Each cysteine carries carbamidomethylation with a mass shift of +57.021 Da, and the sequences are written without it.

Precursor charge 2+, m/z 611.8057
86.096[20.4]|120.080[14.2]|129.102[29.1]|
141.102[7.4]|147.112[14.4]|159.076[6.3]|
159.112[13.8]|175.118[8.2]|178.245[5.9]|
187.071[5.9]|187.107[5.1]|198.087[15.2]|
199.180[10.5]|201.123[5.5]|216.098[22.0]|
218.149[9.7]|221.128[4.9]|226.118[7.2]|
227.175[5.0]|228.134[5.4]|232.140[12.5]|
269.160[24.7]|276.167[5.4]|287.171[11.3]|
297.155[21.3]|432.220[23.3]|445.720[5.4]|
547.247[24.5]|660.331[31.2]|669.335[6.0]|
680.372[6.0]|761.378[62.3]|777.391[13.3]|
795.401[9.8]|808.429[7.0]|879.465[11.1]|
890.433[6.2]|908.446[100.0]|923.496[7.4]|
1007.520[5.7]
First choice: AGSVFTLDAEGR
Probability correct: 99%
Other possibilities: none
Modifications: none
Elemental formula: C52H83N15O19
Monoisotopic mass: 1221.5990 Da
Error: -1.7 ppm
Share of listed intensity explained: 66%
Cleavages seen: 8 of 11
Precursor neutral mass: 1221.597 Da
Specificity: one end was not made by the enzyme
Interpreted peaks: {"86.10": "immonium L/I", "120.08": "immonium F", "159.08": "DA-CO internal", "159.11": "SV-CO internal", "175.12": "y1", "187.07": "DA internal", "187.11": "SV internal", "198.09": "b3-H2O", "216.10": "b3", "232.14": "y2", "297.16": "b4-H2O", "432.22": "y4", "445.72": "y8-H2O++", "547.25": "y5", "660.33": "y6", "761.38": "y7", "890.43": "y8-H2O", "908.45": "y8", "1007.52": "y9"}

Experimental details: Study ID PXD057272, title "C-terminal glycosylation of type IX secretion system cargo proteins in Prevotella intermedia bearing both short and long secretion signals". Species sampled: Prevotella intermedia ATCC 25611 = DSM 20706. Conditions of this sample: strain: ATCC 25611; medium: brain-heart infusion and tryptic soy broth with hemin, vitamin K and cysteine; time: 24 h growth. The proteins had been digested by trypsin. The instrument used was Orbitrap Fusion Lumos.